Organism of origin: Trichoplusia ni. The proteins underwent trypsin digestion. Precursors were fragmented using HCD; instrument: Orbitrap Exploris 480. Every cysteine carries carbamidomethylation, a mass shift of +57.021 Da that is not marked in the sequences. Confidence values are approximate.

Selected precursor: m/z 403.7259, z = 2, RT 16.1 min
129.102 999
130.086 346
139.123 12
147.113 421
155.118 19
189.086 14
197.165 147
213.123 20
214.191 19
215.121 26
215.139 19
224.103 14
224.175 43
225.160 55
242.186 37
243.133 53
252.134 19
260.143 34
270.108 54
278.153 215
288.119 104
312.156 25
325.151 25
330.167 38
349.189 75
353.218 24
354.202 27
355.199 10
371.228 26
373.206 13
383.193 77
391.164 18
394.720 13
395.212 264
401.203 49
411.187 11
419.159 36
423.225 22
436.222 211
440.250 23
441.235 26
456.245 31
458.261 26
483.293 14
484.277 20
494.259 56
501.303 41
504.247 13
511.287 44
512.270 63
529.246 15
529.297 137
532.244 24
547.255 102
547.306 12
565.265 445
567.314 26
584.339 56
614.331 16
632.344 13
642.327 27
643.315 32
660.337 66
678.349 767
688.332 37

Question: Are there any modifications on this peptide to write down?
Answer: No, there is none to report.

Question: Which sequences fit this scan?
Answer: KLESAMK
Probability correct: 0.99
Also possible: none

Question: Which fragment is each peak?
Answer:
129.102: y1-18
678.349: y6
565.265: y5
147.113: y1
130.086: y1-17
395.212: prec-17^2+
278.153: y2
436.222: y4
529.297: b5
288.119: int ESA
547.255: y5-18
349.189: y3
660.337: b6
512.270: b5-17
225.160: b2-17
270.108: int ESA-18
243.133: int LE
401.203: int LESA
511.287: b5-18
224.175: b2-18
501.303: a5
330.167: int LES
242.186: b2
419.159: int ESAM
260.143: y2-18
643.315: b6-17
354.202: b3-17
642.327: b6-18
441.235: b4-17
371.228: b3
458.261: b4
312.156: int LES-18
353.218: b3-18
440.250: b4-18
214.191: a2
215.139: int LE-28
394.720: prec-18^2+
632.344: a6

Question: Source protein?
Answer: Structural maintenance of chromosomes protein (LOC113502179, A0A7E5WFC3), residues 323 to 329.